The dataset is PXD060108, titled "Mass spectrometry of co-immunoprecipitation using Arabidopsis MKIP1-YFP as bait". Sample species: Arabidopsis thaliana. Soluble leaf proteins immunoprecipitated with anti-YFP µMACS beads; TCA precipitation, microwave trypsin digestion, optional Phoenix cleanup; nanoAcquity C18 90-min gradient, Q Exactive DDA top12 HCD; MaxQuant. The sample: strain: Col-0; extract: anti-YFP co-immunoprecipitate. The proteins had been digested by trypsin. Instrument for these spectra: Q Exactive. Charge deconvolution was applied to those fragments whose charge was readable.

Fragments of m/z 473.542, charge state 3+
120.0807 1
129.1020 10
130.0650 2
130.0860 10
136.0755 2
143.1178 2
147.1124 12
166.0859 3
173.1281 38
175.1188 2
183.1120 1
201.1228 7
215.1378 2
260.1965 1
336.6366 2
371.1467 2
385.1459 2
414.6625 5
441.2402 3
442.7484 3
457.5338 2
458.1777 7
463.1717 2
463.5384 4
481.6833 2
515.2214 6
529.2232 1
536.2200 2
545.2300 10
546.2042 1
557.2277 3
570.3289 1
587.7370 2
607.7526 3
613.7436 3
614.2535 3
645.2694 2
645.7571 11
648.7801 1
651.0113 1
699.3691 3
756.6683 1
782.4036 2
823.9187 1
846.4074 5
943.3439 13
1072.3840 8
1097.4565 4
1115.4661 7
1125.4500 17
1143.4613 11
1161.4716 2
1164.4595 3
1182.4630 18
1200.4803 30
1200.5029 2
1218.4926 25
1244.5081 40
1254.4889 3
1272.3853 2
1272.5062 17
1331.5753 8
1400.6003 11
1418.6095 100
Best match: none found
Precursor neutral mass: 1417.604 Da